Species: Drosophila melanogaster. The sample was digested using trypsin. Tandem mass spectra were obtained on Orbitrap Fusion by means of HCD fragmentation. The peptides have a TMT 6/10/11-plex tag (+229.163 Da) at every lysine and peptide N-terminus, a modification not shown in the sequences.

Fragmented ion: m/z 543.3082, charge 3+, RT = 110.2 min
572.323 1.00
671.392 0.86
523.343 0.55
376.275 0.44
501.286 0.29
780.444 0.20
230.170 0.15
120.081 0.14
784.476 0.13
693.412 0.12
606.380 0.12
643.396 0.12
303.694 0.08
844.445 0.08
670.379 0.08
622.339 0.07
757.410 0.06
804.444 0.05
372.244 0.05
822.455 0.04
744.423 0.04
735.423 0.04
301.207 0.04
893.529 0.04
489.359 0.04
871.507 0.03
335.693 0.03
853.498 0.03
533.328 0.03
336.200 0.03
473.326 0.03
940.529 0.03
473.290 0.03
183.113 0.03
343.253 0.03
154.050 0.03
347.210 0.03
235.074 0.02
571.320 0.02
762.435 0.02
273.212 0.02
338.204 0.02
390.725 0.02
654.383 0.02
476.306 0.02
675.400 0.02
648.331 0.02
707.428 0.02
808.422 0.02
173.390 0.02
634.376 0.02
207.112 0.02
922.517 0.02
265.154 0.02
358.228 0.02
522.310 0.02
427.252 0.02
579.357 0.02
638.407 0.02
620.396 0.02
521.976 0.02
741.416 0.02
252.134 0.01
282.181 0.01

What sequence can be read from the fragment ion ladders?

The precursor at m/z 543.3082 with charge 3+ has a neutral mass of 1626.903 Da.

y series, C-terminal residue first, counted from water plus a proton (19.018):
y1 376.275: +357.257 = K(+229.16)
y2 523.343: +147.068 = F
y3 670.379: +147.036 = M(+15.99)
y4 757.410: +87.031 = S
y5 844.445: +87.035 = S
Whole peptide (MH+) minus the last y ion: 783.47 = residues not identified by this step

In the b series, reading runs from the N-terminus and begins at a proton (1.007):
b1 301.207: +300.200 = A with the terminal +229.16
b2 372.244: +71.037 = A
b3 501.286: +129.042 = E
b4 572.323: +71.037 = A
b5 671.392: +99.069 = V
b6 784.476: +113.084 = L/I
b7 871.507: +87.031 = S

Answer: the peptide is AAEAVLSSM(ox)FK, with calculated mass 1626.906 Da. The ladders do not distinguish L from I.

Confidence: high
Interpreted peaks:
120.081: immonium F
230.170: whole tag
235.074: internal SM(ox)
273.212: a1
301.207: b1
303.694: y3-CH4SO^2
335.693: y3^2
372.244: b2
376.275: y1
473.290: a3
501.286: b3
521.976: prec-CH4SO^3
522.310: prec-CH4SO^3 M+1
523.343: y2
572.323: b4
606.380: y3-CH4SO
643.396: a5
670.379: y3
671.392: b5
693.412: y4-CH4SO
757.410: y4
780.444: y5-CH4SO
784.476: b6
844.445: y5
853.498: b7-H2O
871.507: b7
893.529: y6-CH4SO
940.529: b8-H2O